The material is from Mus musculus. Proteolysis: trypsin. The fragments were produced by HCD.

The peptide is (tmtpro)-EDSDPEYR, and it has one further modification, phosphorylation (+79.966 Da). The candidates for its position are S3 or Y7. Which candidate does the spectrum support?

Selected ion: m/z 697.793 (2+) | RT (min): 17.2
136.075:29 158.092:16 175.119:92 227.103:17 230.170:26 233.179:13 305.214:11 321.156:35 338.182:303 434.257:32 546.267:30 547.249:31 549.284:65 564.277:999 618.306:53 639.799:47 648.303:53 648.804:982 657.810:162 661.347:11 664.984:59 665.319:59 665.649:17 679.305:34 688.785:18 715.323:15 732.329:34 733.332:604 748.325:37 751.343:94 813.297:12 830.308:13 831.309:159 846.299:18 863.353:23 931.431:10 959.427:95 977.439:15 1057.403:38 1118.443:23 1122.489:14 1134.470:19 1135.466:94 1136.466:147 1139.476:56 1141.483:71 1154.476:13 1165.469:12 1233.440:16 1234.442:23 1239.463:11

Answer: S3 ((tmtpro)-EDS(ph)DPEYR). The evidence from y2 at 338.182, y4 at 564.277 and b4 at 831.309 fits S3 and not Y7.

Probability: 0.99
Assigned peaks: 136.075: imm Y, 158.092: y1-NH3, 175.119: y1, 227.103: int. PE, 305.214: tag ion, 321.156: y2-NH3, 338.182: y2, 434.257: b1, 546.267: y4-H2O, 547.249: y4-NH3, 549.284: b2, 564.277: y4, 618.306: b3-H3PO4, 648.804: prec-H3PO4++, 679.305: y5, 688.785: prec-H2O++, 733.332: b4-H3PO4, 748.325: y6-H3PO4, 813.297: b4-H2O, 831.309: b4, 846.299: y6, 863.353: y7-H3PO4, 959.427: b6-H3PO4, 1057.403: b6, 1122.489: b7-H3PO4